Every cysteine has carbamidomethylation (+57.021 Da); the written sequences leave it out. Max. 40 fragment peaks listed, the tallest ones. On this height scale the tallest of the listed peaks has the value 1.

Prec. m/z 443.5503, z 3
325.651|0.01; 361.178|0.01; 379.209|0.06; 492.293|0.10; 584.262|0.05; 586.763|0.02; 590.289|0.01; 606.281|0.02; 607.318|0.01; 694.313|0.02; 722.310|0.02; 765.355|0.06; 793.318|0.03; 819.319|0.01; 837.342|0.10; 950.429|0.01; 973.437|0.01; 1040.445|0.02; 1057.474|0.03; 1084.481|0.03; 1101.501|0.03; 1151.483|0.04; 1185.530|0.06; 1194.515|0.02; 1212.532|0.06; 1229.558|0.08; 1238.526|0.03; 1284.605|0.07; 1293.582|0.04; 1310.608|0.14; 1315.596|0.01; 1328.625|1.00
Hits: unknown
Measured neutral mass: 1327.629 Da

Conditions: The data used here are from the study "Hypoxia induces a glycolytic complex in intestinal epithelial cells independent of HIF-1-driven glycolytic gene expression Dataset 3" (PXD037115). Organism of origin: Homo sapiens. The enzyme used for digestion was trypsin. Analysis was carried out on Q Exactive. Note that fragments of known charge are reported as if singly charged.